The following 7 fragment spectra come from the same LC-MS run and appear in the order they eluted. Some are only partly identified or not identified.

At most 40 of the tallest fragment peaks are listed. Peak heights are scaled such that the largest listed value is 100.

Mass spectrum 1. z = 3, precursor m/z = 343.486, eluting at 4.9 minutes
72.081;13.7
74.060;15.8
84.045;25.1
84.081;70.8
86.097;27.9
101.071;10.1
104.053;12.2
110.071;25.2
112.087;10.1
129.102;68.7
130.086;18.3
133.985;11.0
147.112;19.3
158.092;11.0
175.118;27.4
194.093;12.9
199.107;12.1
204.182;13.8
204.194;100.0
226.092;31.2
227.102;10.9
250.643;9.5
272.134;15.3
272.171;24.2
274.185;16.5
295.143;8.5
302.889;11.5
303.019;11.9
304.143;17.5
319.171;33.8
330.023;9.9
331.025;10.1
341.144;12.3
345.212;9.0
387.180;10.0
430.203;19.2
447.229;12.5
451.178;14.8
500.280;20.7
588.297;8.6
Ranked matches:
#1 RM[Oxidation]M[Oxidation]MQSGR (strong)
#2 RM[Oxidation]MM[Oxidation]QSGR (very weak)
The site of the modification is ambiguous.
Explained intensity: 29%; Cleavages seen: 5 of 7; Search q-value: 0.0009
Fragment ions (top candidate): 175.118 y1, 319.171 y3, 447.229 y4, 304.143 b2, 451.178 b3, 226.092 b3^2, 158.092 y1-NH3, 430.203 y4-NH3, 387.180 b3-CH4SO, 84.045 immonium Q-NH3, 101.071 immonium Q, 104.053 immonium M, 112.087 immonium R-NH3

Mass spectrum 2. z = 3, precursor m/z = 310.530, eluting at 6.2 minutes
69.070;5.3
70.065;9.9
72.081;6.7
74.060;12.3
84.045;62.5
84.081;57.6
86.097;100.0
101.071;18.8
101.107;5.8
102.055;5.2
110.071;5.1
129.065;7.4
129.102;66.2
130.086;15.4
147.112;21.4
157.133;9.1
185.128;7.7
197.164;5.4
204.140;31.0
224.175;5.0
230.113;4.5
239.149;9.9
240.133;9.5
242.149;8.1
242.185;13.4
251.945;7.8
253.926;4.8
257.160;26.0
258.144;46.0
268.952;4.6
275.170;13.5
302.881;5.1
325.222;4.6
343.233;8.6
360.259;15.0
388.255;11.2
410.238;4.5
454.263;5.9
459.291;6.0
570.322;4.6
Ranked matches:
#1 KLTQAIQK (very strong)
Explained intensity: 80%; Cleavages seen: 6 of 7; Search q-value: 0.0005; Source protein: Small ribosomal subunit protein mS40 (Mrps18b, Q99N84)
Fragment ions: 147.112 y1, 74.060 y1^2, 275.170 y2, 388.255 y3, 459.291 y4, 242.185 b2, 343.233 b3, 129.102 y1-H2O, 130.086 y1-NH3, 257.160 y2-H2O, 258.144 y2-NH3, 570.322 y5-NH3, 224.175 b2-H2O, 325.222 b3-H2O, 454.263 b4-NH3, 101.107 a1, 157.133 int. AI-CO, 185.128 int. AI, 230.113 int. TQ, 242.149 int. IQ, 84.045 immonium Q-NH3, 84.081 immonium K-NH3, 86.097 immonium L/I, 101.071 immonium Q

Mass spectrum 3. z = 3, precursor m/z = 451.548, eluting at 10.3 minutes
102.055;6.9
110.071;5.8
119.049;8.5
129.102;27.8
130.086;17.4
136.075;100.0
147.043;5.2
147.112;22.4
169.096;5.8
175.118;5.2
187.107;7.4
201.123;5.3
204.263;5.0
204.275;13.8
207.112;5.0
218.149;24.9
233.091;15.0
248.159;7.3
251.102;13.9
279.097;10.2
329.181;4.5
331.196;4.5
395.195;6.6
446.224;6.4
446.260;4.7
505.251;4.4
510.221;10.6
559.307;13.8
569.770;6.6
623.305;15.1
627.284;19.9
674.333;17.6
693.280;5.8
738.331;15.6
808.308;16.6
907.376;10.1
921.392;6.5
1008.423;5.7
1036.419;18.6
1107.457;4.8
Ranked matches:
#1 VDEERYDVEAK (very strong)
Explained intensity: 56%; Cleavages seen: 6 of 10; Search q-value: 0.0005; Source protein: Troponin I, cardiac muscle (Tnni3, P48787)
Fragment ions: 147.112 y1, 218.149 y2, 446.260 y4, 505.251 y8^2, 569.770 y9^2, 627.284 y10^2, 907.376 b7, 129.102 y1-H2O, 130.086 y1-NH3, 201.123 y2-NH3, 329.181 y3-H2O, 187.107 a2, 251.102 int. YD-CO, 279.097 int. YD, 102.055 immonium E, 136.075 immonium Y

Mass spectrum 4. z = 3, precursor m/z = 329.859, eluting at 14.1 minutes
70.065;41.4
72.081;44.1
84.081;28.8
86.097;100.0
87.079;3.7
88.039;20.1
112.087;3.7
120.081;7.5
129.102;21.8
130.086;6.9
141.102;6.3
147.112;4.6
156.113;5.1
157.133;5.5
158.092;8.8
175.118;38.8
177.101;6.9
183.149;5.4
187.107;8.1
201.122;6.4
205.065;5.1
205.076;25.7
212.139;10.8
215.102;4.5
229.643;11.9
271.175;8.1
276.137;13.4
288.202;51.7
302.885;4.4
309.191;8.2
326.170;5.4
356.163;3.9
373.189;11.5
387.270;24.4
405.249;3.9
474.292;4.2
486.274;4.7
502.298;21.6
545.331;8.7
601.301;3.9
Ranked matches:
#1 KM[Oxidation]PLDVLR (strong)
Explained intensity: 76%; Cleavages seen: 6 of 7; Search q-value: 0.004; Source protein: Ras-related protein Rab-12 (Rab12, P35283)
Fragment ions: 175.118 y1, 288.202 y2, 387.270 y3, 502.298 y4, 276.137 b2, 373.189 b3, 486.274 b4, 601.301 b5, 158.092 y1-NH3, 271.175 y2-NH3, 212.139 b2-CH4SO, 309.191 b3-CH4SO, 356.163 b3-NH3, 187.107 int. DV-CO, 215.102 int. DV, 326.170 int. PLD, 70.065 immonium P, 72.081 immonium V, 84.081 immonium K-NH3, 86.097 immonium L/I, 88.039 immonium D, 112.087 immonium R-NH3

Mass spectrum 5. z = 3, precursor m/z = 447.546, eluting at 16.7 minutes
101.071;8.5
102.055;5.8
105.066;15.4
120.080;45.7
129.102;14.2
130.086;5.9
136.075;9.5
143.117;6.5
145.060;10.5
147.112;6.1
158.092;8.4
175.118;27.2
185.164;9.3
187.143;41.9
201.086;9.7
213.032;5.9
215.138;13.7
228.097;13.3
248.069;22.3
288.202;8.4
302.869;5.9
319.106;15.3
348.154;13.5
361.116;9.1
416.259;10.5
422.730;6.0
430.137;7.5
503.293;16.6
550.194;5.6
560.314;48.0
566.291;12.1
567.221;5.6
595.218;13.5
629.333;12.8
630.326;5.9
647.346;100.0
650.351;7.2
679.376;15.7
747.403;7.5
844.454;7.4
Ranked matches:
#1 SC[Carbamidomethyl]AEFVSGSQLR (very strong)
Explained intensity: 65%; Cleavages seen: 9 of 11; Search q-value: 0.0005; Source protein: ATP synthase peripheral stalk subunit d, mitochondrial (Atp5pd, Q9DCX2)
Fragment ions: 175.118 y1, 288.202 y2, 416.259 y3, 503.293 y4, 560.314 y5, 647.346 y6, 248.069 b2, 319.106 b3, 595.218 b5, 158.092 y1-NH3, 629.333 y6-H2O, 430.137 b4-H2O, 567.221 a5, 145.060 int. SG, 201.086 int. AE, 348.154 int. AEF, 361.116 int. C[Carbamidomethyl]AE, 101.071 immonium Q, 102.055 immonium E, 120.080 immonium F

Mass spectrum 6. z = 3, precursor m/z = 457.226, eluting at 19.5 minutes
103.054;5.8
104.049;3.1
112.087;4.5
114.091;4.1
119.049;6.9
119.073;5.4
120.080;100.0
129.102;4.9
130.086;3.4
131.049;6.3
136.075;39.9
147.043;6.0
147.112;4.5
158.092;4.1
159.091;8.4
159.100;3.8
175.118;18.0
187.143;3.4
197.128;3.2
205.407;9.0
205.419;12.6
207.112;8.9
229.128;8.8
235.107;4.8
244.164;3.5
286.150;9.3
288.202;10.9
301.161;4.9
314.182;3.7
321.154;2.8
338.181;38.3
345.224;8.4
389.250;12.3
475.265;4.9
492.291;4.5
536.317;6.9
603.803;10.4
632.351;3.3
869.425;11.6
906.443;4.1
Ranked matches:
#1 YGSRPVWADYR (strong)
Explained intensity: 32%; Cleavages seen: 4 of 10; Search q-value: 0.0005; Source protein: Small ribosomal subunit protein mS40 (Mrps18b, Q99N84)
Fragment ions: 175.118 y1, 338.181 y2, 906.443 y7, 603.803 y10^2, 158.092 y1-NH3, 321.154 y2-NH3, 301.161 int. GSR, 112.087 immonium R-NH3, 136.075 immonium Y, 159.091 immonium W

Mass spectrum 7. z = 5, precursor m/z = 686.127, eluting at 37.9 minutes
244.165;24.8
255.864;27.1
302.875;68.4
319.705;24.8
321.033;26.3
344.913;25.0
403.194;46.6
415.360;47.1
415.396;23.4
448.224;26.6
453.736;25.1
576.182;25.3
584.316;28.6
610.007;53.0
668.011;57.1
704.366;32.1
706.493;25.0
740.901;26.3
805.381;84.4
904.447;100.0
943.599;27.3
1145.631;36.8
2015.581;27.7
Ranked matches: no reliable match

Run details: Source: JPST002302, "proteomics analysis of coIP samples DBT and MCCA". The sample was sourced from Mus musculus. Recorded for this sample: genotype: wild type; treatment: anti-MCCA antibody pull-down. enzyme=trypsin. Spectra from Q Exactive, fragmentation method HCD.